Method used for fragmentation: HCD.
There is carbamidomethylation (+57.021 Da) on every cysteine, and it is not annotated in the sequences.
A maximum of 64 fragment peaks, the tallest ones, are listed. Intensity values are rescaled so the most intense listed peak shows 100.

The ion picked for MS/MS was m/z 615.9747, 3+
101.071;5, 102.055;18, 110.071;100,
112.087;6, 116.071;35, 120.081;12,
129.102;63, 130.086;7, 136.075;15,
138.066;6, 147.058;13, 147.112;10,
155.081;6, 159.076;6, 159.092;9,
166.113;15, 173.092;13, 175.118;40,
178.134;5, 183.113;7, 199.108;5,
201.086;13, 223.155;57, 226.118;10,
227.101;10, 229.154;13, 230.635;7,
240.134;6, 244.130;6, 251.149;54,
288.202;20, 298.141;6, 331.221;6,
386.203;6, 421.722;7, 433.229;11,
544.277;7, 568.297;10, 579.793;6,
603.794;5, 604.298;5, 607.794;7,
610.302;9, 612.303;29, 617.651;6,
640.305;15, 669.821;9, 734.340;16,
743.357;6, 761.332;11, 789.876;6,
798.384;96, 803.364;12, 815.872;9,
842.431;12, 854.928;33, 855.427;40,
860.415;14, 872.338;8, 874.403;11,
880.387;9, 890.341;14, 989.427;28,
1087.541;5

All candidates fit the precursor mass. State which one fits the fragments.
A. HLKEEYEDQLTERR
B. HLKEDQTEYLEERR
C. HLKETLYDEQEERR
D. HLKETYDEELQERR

Choose B, HLKEDQTEYLEERR. The counts of b and y ions that match are 9 for A, 11 for B, 9 for C and 9 for D.

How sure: 99%
Annotated peaks: 101.07 [imm. Q], 102.06 [imm. E], 110.07 [imm. H], 112.09 [imm. R-NH3], 136.08 [imm. Y], 166.11 [y2++], 175.12 [y1], 223.16 [a2], 230.64 [y3++], 251.15 [b2], 331.22 [y2], 433.23 [y6++], 603.79 [y9-NH3++], 604.30 [y9-NH3++ iso1], 610.30 [precursor-NH3+++], 612.30 [y9++], 669.82 [y10++], 734.34 [y11++], 789.88 [y12-NH3++], 798.38 [y12++], 854.93 [y13++], 855.43 [y13++ iso1]